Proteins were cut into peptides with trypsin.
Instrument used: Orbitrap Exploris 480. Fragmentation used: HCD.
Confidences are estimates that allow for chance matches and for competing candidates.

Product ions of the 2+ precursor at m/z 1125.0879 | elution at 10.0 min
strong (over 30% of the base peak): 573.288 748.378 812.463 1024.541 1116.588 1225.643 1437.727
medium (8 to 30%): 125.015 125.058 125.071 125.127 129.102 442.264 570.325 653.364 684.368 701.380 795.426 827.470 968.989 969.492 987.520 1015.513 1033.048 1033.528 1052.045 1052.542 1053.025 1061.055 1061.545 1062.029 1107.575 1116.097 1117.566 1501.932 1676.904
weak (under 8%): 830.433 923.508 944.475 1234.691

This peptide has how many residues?
20 amino acid residues.

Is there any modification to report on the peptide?
No modifications to list.

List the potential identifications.
LAKEQNKPDPLANEKPAEEK
Reliability: probable

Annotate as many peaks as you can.
573.288 [y5], 701.380 [y6], 830.433 [y7], 944.475 [y8], 1015.513 [y9], 1225.643 [y11], 1437.727 [y13], 968.989 [y17^2], 1033.048 [y18^2], 442.264 [b4], 570.325 [b5], 684.368 [b6], 812.463 [b7], 1024.541 [b9], 1234.691 [b11], 653.364 [b12^2], 1676.904 [b15], 987.520 [b18^2], 1052.045 [b19^2], 129.102 [y1-18], 795.426 [b7-17], 1116.097 [precursor-18^2], 1116.588 [precursor-17^2], 969.492 [y17^2 isotope], 1052.542 [b19^2 isotope]